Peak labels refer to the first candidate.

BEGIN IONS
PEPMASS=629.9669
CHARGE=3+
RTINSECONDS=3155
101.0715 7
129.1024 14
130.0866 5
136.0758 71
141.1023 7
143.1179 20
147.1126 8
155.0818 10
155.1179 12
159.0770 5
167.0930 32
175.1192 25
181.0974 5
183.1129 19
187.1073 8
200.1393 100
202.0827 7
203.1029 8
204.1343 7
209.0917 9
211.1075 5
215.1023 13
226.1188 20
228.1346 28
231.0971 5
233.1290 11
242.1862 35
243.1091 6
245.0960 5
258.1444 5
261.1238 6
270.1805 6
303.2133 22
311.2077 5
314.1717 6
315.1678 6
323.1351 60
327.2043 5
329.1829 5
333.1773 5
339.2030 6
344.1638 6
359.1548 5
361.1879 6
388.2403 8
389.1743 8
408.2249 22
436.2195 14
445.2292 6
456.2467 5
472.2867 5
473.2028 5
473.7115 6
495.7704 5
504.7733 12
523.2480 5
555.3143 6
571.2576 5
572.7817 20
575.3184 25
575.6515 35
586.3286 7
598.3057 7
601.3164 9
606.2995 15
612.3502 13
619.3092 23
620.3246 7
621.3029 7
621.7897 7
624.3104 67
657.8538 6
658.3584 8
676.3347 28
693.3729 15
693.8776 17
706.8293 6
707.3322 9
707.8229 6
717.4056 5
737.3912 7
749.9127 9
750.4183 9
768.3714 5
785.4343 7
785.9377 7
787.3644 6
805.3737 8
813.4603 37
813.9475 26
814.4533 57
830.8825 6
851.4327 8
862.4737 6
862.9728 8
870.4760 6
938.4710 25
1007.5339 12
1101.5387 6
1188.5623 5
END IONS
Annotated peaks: a2 (200.1393), Imm-Y (136.0758), y5 (624.3104), y3^2+ (167.0930), b2 (228.1346), y8 (938.4710), y5-H2O (606.2995), y1-H2O (129.1024), y12-NH3^2+ (707.3322), y2-NH3 (187.1073), y1 (147.1126), y7 (851.4327), y2 (204.1343), Imm-Q (101.0715), y6 (737.3912), y3-H2O (315.1678), y14^2+ (830.8825), b7 (787.3644), y9 (1101.5387), y12-H2O^2+ (706.8293), internal-TEQ (359.1548), y1-NH3 (130.0866), y3 (333.1773), y10 (1188.5623), internal-TEQN (473.2028), b2-NH3 (211.1075), b3 (329.1829)
Top candidate: NLTEQNSYSNIPH(+57.02)EGK
Match probability: 0.75
Observed mass: 1886.879 Da

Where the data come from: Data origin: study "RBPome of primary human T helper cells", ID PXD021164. Derived from Homo sapiens. Sample conditions: material: CD4+ T helper cells (TH0 culture); treatment: UV crosslinking; extract: oligo-dT RNA interactome capture eluate, RNase treated. Proteolysis: trypsin. These are HCD spectra acquired on Q Exactive HF.